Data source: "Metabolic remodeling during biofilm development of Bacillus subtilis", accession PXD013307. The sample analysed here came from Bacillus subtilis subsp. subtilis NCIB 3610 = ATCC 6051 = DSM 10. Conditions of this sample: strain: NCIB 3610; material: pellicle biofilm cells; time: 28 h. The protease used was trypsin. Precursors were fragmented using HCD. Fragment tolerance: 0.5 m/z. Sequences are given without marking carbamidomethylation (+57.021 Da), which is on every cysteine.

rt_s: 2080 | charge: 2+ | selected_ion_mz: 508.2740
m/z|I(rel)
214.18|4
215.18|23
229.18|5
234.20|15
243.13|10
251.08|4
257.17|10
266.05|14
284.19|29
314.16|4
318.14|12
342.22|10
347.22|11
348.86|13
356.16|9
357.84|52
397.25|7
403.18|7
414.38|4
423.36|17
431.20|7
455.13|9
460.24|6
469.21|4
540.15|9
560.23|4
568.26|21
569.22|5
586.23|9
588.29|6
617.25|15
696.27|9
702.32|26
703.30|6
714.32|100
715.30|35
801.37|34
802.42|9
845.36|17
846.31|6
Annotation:
  234.20 y2 +SQ
  347.22 y3 +I
  460.24 y4 +I
  588.29 y5 +Q
  702.32 y6 +N
  801.37 y7 +V
  215.18 b2 +DV
  314.16 b3 +V
  703.30 y6 isotope
  802.42 y7 isotope
Proposed sequence: DVVNQIISQ, probability 99%
Molecular formula: C43H74N12O16; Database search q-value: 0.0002; Neutral mass: 1014.533 Da